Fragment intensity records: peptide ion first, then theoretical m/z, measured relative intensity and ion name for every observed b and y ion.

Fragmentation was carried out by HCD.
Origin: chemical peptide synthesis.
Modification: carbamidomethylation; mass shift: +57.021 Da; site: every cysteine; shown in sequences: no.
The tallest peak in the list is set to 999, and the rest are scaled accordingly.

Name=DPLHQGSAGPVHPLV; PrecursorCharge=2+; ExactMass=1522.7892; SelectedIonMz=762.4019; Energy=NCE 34
118.086|20 [y1]
213.087|350 [b2]
231.170|230 [y2]
326.171|120 [b3]
328.223|999 [y3]
432.204|50 [b9++]
463.230|350 [b4]
465.282|200 [y4]
480.730|50 [b10++]
530.265|20 [b11++]
564.350|140 [y5]
591.289|250 [b5]
598.794|250 [b12++]
599.820|320 [y12++]
647.320|100 [b13++]
648.310|70 [b6]
656.362|30 [y13++]
661.403|60 [y6]
703.862|60 [b14++]
704.888|210 [y14++]
718.425|60 [y7]
735.342|120 [b7]
789.462|50 [y8]
806.379|100 [b8]
863.401|280 [b9]
876.494|30 [y9]
933.515|290 [y10]
960.453|30 [b10]
1059.522|400 [b11]
1061.574|130 [y11]
1196.581|200 [b12]
1198.633|110 [y12]
$$$$

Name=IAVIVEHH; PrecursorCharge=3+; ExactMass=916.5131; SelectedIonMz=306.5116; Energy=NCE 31
156.077|999 [y1]
185.128|170 [b2]
284.197|130 [b3]
293.136|260 [y2]
317.669|40 [y5++]
422.178|160 [y3]
521.247|340 [y4]
634.331|220 [y5]
$$$$

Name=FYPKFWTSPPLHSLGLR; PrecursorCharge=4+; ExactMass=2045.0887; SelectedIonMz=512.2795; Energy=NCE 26
311.139|110 [b2]
330.535|20 [y9+++]
341.703|60 [y6++]
345.224|20 [y3]
446.772|40 [y8++]
458.309|20 [y4]
495.298|320 [y9++]
538.814|120 [y10++]
545.341|90 [y5]
546.975|60 [y14+++]
579.326|999 [y15+++]
589.338|70 [y11++]
633.681|100 [y16+++]
682.378|150 [y12++]
755.912|200 [y13++]
795.484|20 [y7]
819.959|20 [y14++]
892.536|50 [y8]
989.589|50 [y9]
1076.621|20 [y10]
1177.669|20 [y11]
$$$$

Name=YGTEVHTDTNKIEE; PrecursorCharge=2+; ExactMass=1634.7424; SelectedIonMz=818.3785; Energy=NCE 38
148.060|462 [y1]
221.092|999 [b2]
277.103|164 [y2]
322.140|597 [b3]
390.187|75 [y3]
451.182|477 [b4]
518.282|194 [y4]
543.757|104 [y9++]
550.251|209 [b5]
632.325|134 [y5]
687.310|611 [b6]
788.357|343 [b7]
903.384|268 [b8]
949.447|134 [y8]
1004.432|179 [b9]
1086.506|298 [y9]
1118.475|597 [b10]
1246.570|179 [b11]
$$$$

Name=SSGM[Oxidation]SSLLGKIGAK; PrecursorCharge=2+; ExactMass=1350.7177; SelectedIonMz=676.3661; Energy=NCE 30
147.113|280 [y1]
175.071|100 [b2]
218.150|140 [y2]
232.093|290 [b3]
275.171|500 [y3]
379.128|330 [b4]
388.255|330 [y4]
443.790|20 [y9++]
466.160|70 [b5]
487.306|120 [y10++]
516.350|100 [y5]
553.192|40 [b6]
560.823|190 [y11++]
573.372|999 [y6]
589.334|749 [y12++]
632.850|280 [y13++]
666.276|100 [b7]
686.456|759 [y7]
779.360|70 [b8]
799.540|450 [y8]
886.572|619 [y9]
964.477|60 [b10]
973.604|859 [y10]
1077.561|150 [b11]
1120.639|40 [y11]
1134.582|50 [b12]
1177.661|90 [y12]
1205.620|50 [b13]
$$$$

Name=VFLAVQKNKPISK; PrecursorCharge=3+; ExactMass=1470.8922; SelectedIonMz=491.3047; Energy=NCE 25
147.113|10 [y1]
234.145|20 [y2]
247.144|170 [b2]
360.228|20 [b3]
444.282|30 [y4]
471.790|20 [y8++]
521.324|70 [y9++]
556.843|250 [y10++]
613.385|999 [y11++]
686.420|20 [y6]
686.919|440 [y12++]
814.515|20 [y7]
942.573|10 [y8]
$$$$

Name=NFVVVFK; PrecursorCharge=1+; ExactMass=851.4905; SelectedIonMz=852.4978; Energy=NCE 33
147.113|70 [y1]
262.119|480 [b2]
294.181|210 [y2]
361.187|999 [b3]
393.250|200 [y3]
460.255|529 [b4]
492.318|150 [y4]
559.324|90 [b5]
591.386|60 [y5]
$$$$

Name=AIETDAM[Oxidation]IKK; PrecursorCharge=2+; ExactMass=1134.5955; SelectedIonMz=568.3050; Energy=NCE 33
147.113|210 [y1]
185.128|579 [b2]
275.208|120 [y2]
314.171|90 [b3]
388.292|50 [y3]
411.723|40 [y7++]
476.244|100 [y8++]
532.786|70 [y9++]
535.327|60 [y4]
606.364|220 [y5]
721.391|170 [y6]
822.439|559 [y7]
951.482|999 [y8]
$$$$

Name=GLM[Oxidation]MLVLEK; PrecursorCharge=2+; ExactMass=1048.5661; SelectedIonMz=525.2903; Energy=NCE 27
147.113|170 [y1]
171.113|460 [b2]
276.155|170 [y2]
318.148|360 [b3]
389.239|350 [y3]
440.238|889 [y7++]
449.189|70 [b4]
488.308|410 [y4]
496.780|120 [y8++]
562.273|90 [b5]
601.392|440 [y5]
661.341|70 [b6]
732.432|939 [y6]
774.425|30 [b7]
879.468|999 [y7]
903.468|10 [b8]
$$$$

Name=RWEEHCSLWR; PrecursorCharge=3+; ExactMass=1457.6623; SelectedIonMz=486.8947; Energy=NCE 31
175.119|200 [y1]
343.188|40 [b2]
361.198|140 [y2]
369.670|380 [b5++]
429.706|160 [y6++]
449.685|130 [b6++]
472.230|310 [b3]
474.282|210 [y3]
493.201|110 [b7++]
494.227|30 [y7++]
549.743|40 [b8++]
561.314|809 [y4]
601.273|959 [b4]
642.783|10 [b9++]
651.788|40 [y9++]
721.345|999 [y5]
738.332|300 [b5]
858.404|60 [y6]
1098.479|10 [b8]
1116.489|10 [y8]
$$$$

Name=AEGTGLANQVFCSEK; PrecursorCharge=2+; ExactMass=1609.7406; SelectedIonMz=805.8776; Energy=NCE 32
147.113|90 [y1]
201.087|320 [b2]
258.108|170 [b3]
276.155|20 [y2]
359.156|40 [b4]
363.187|210 [y3]
416.178|20 [b5]
523.218|420 [y4]
529.262|30 [b6]
670.286|729 [y5]
769.355|400 [y6]
770.359|80 [y14++]
897.413|240 [y7]
1011.456|689 [y8]
1082.494|999 [y9]
1195.578|150 [y10]
1252.599|350 [y11]
1353.647|30 [y12]
1410.668|110 [y13]
$$$$

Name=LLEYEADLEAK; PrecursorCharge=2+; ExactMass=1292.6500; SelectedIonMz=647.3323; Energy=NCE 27
147.113|30 [y1]
218.150|100 [y2]
227.175|729 [b2]
347.193|80 [y3]
356.218|230 [b3]
388.195|10 [y7++]
460.277|110 [y4]
469.727|20 [y8++]
519.281|30 [b4]
534.248|10 [y9++]
575.304|120 [y5]
590.790|30 [y10++]
646.341|290 [y6]
648.324|20 [b5]
775.383|330 [y7]
834.388|10 [b7]
938.447|619 [y8]
1067.489|999 [y9]
1180.573|110 [y10]
$$$$